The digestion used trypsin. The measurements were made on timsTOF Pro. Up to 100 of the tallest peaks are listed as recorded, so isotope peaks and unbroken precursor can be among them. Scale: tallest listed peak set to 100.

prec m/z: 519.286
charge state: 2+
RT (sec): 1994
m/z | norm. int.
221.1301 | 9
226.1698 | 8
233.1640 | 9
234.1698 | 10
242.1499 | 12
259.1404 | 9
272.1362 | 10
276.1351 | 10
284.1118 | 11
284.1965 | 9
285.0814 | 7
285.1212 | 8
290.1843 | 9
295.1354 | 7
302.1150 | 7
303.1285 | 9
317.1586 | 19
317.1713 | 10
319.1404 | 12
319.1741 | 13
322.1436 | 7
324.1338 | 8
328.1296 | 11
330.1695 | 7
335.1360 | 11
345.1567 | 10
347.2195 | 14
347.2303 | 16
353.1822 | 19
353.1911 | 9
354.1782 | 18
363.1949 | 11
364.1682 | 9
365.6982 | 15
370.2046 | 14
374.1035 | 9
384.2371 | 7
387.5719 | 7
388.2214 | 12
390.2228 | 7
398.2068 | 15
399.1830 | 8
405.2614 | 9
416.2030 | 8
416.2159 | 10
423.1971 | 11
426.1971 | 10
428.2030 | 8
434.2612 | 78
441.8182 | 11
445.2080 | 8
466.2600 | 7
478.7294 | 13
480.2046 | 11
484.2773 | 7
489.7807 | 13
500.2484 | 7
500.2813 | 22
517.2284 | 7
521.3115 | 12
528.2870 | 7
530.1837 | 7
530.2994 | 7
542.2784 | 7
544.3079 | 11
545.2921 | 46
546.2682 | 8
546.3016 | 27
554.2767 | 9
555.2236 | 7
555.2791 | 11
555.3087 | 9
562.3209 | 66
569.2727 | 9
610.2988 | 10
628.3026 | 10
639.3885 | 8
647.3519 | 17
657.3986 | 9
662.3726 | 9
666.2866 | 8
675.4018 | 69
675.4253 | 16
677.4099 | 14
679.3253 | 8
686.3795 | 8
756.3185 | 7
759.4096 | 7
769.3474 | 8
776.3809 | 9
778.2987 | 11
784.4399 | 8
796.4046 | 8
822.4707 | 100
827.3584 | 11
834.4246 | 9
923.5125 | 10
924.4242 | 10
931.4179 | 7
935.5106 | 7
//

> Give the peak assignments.
y3 +SIK: 347.2303
y4 +S: 434.2612
y5 +Q: 562.3209
y6 +I: 675.4018
y7 +F: 822.4707
y8 +T: 923.5125
y5-18: 544.3079
y5-17: 545.2921
y6-18: 657.3986
b3-18: 345.1567
internal QSS-18: 285.1212
internal QSS: 303.1285
internal IQSS: 416.2159

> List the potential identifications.
#1 NTFIQSSIK [very high, 99%]

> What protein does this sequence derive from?
chitinase (LOC116043514, A0A8D0AGS5, Sander lucioperca), residues 117 to 125.

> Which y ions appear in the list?
y3, y4, y5, y6, y7 and y8.